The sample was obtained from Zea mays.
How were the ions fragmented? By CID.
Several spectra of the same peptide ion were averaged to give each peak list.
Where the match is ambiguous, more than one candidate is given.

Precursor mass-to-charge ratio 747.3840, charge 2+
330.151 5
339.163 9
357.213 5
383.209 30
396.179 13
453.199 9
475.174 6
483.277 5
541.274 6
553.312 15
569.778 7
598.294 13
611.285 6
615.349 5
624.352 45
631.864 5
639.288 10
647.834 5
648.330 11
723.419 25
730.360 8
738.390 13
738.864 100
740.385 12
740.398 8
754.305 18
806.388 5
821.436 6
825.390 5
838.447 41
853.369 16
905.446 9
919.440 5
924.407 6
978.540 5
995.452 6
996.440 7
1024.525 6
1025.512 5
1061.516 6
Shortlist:
1) QAVGGGWDVAAVAHR | 99%
Modifications: none
Elemental formula: C65H100N22O19
Bonds covered: 10 of 14
Residues whose order the peaks leave open: Q1-A2, A11-V12, A13-R15
Peaks accounted for: 339.163 = b4-NH3, 383.209 = y3, 396.179 = b5-NH3, 453.199 = b6-NH3, 541.274 = y10++, 553.312 = y5, 569.778 = y11++, 598.294 = y12++, 624.352 = y6, 639.288 = b7-NH3, 647.834 = y13++, 723.419 = y7, 738.864 = prec-NH3++, 754.305 = b8-NH3, 821.436 = y8-NH3, 838.447 = y8, 853.369 = b9-NH3, 924.407 = b10-NH3, 995.452 = b11-NH3, 996.440 = b11-NH3 M+1, 1024.525 = y9, 1025.512 = y9 M+1